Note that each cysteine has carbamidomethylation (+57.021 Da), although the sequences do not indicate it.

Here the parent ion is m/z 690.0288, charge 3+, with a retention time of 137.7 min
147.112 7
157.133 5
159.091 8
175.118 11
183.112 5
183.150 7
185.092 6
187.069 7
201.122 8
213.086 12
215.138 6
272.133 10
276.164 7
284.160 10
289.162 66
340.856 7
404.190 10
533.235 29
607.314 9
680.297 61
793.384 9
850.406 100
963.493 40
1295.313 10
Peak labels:
m/z 175.118: y1 +R
m/z 289.162: y2 +N
m/z 404.190: y3 +D
m/z 533.235: y4 +E
m/z 680.297: y5 +F
m/z 793.384: y6 +L
m/z 850.406: y7 +G
m/z 963.493: y8 +L
m/z 201.122: b2 +LS
m/z 607.314: b6
m/z 272.133: y2-17
m/z 183.112: b2-18
m/z 284.160: b3-18
Proposed peptides:
* LSTAYAIASGAVLGLFEDNR (very strong, 99%)
PTMs: none; Elemental formula: C92H146N24O30; Error: +0.4 ppm; Explained intensity: 82%; Bonds covered: 10 of 19; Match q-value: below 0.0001; Precursor neutral mass: 2067.065 Da; Order taken from the database: L1-S2, T3-A6, I7-V12

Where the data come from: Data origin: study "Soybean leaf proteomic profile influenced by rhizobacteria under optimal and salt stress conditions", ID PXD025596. organism=Glycine max. Digestion enzyme: trypsin. Instrument for these spectra: Q Exactive HF.